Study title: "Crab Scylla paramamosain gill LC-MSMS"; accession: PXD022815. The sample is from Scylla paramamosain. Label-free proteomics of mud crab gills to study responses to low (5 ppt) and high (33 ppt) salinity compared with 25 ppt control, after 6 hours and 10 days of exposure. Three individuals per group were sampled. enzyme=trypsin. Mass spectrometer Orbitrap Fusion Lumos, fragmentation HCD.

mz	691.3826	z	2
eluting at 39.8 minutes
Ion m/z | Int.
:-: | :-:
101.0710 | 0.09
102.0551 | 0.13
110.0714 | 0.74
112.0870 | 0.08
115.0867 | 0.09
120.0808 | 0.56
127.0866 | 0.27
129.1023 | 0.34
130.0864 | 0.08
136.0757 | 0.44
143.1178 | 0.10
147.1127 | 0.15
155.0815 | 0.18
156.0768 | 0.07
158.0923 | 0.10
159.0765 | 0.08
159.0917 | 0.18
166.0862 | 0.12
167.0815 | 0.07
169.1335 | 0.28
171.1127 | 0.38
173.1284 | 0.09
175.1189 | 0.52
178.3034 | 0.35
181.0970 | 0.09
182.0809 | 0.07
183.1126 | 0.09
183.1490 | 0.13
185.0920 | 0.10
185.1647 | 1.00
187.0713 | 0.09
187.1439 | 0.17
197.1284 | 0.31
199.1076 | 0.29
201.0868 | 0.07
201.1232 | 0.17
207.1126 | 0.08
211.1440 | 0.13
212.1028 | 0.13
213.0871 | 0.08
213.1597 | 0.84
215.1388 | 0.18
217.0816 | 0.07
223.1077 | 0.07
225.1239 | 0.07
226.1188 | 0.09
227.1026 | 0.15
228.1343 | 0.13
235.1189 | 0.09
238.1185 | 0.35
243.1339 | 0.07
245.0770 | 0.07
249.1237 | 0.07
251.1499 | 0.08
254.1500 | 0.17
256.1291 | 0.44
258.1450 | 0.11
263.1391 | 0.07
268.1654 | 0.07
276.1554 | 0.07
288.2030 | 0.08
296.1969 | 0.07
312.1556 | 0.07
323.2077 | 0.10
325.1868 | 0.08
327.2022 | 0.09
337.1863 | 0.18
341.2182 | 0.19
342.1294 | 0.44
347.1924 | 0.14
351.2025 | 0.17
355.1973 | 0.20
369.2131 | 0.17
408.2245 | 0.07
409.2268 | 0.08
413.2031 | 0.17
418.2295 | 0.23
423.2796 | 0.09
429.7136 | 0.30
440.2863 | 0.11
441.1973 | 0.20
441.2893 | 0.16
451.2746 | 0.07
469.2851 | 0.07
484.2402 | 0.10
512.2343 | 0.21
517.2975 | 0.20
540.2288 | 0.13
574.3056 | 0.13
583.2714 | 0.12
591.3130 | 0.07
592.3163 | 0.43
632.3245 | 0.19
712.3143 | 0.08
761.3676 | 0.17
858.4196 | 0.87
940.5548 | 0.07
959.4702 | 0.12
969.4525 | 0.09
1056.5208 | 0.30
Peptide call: IVLPTPEDVAAEK
Chance of being right: 99%
Other contenders: -
Formula: C62H104N14O21 | Precursor mass error: +0.4 ppm | Intensity explained: 34% | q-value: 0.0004 | Protein: Thymosin beta (D2DSQ2) | Residues: 76-88 | Species: Scylla paramamosain | Neutral mass: 1380.751 Da | Order taken from the database: I1-V2
Explained peaks: 102.0551 [E immonium] | 129.1023 [y1-H2O] | 130.0864 [y1-NH3] | 147.1127 [y1] | 185.1647 [a2] | 213.1597 [b2] | 258.1450 [y2-H2O] | 276.1554 [y2] | 342.1294 [int(PED)] | 347.1924 [y3] | 418.2295 [y4] | 429.7136 [y8++] | 441.1973 [int(PEDV)] | 512.2343 [int(PEDVA)] | 517.2975 [y5] | 540.2288 [int(PTPED)] | 583.2714 [int(PEDVAA)] | 632.3245 [y6] | 761.3676 [y7] | 858.4196 [y8] | 959.4702 [y9] | 1056.5208 [y10]